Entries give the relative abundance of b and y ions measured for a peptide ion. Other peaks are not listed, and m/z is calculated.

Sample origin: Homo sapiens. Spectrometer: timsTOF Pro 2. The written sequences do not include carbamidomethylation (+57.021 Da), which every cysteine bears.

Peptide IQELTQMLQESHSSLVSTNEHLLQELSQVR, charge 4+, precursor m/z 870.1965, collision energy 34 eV
484.277 517 b4
585.324 813 b5
611.849 610 y10^2+
676.370 999 y11^2+
719.853 871 b12^2+
731.405 337 y6
783.915 500 y13^2+
844.423 534 b7
859.463 285 y7
972.547 389 y8
1085.566 389 b9
1085.631 837 y9

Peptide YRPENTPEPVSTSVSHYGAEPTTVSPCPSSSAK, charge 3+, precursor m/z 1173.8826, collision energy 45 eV
576.299 340 y6
761.358 392 b6
920.414 385 y9
972.958 333 b17^2+
987.453 575 b8
1101.509 999 b20^2+
1120.530 496 y11
1458.686 424 b13
1575.732 659 y16

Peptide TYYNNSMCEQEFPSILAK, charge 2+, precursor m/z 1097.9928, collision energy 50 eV
628.403 999 y6
656.267 533 b5
775.471 493 y7
874.340 641 b7
1452.686 560 y12

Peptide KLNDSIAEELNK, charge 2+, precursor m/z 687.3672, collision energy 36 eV
356.229 999 b3
374.240 701 y3
471.256 723 b4
503.282 496 y4
632.325 708 y5
671.372 220 b6
703.362 559 y6
742.409 496 b7
816.446 439 y7
871.452 312 b8
1018.505 312 y9
1132.548 255 y10

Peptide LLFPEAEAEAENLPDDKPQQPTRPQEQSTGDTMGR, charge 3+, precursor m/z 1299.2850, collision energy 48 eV
374.244 999 b3
464.229 585 y4
800.419 296 b7
830.889 757 y15^2+
871.456 544 b8
952.415 502 y9
1007.474 585 y18^2+
1071.521 266 y19^2+
1129.035 869 y20^2+
1200.578 325 b11
1235.075 148 y22^2+
1314.621 313 b12

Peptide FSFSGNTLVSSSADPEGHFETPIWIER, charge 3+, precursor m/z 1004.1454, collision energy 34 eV
603.325 424 y4
640.273 424 b6
664.343 619 y10^2+
741.320 416 b7
805.902 642 y13^2+
854.404 163 b8
863.415 630 y14^2+
953.473 337 b9
985.966 999 y17^2+
1029.482 416 y18^2+
1040.505 230 b10
1079.016 535 y19^2+
1099.487 293 b21^2+
1127.537 266 b11
1135.558 587 y20^2+
1271.614 714 y23^2+
1315.130 634 y24^2+
1400.633 329 b14